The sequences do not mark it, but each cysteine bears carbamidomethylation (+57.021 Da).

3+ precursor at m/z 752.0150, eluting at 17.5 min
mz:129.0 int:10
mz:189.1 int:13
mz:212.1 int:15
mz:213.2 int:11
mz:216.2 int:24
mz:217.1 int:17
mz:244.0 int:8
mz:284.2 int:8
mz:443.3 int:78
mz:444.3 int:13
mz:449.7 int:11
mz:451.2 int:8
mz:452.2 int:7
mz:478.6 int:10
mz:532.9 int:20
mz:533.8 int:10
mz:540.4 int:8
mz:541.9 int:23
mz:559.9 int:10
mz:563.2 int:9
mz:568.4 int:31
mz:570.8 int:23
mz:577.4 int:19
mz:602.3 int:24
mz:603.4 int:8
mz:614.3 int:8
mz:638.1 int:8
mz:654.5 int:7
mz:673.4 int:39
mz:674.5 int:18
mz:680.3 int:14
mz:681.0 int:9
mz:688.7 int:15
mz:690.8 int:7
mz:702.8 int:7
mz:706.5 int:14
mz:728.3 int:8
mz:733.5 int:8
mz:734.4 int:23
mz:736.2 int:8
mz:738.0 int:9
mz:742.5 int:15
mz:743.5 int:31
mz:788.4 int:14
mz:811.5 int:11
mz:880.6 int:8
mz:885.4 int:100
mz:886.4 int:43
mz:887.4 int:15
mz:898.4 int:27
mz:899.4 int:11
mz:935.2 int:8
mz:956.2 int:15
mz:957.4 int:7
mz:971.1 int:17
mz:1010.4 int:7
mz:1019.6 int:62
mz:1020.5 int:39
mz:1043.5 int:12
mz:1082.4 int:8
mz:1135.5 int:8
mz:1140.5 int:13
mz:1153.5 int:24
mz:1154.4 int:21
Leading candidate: SQ(deam)PPEKTEESPSAPDAPTCPK (prob. 75%); SQPPEKTEESPSAPDAPTCPK with an M+1 precursor (prob. 10%)
The extra dalton could be deamidation or an isotope peak.
Protein's organism: Homo sapiens
Fragment matches (top candidate): a2 (189.1), y2 (244.0), y8^2 (443.3), b8^2 (449.7), b5 (540.4), y11^2 (570.8), y5 (602.3), y5 M+1 (603.4), y12^2 (614.3), y6 (673.4), y6 M+1 (674.5), y19^3 (680.3), y14^2 (743.5), y7 (788.4), y8 (885.4), y8 M+1 (886.4), b8 (898.4), b8 M+1 (899.4), y18^2 (971.1), y19^2 (1019.6), y10 (1043.5), y11 (1140.5)

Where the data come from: This sample is of Homo sapiens origin. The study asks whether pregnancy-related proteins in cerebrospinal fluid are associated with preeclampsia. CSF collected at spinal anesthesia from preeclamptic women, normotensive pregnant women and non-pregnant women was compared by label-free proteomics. The digesting enzyme was trypsin. Which instrument and fragmentation? Orbitrap Fusion Lumos and HCD. Expect fragment mass errors of up to 0.5 m/z.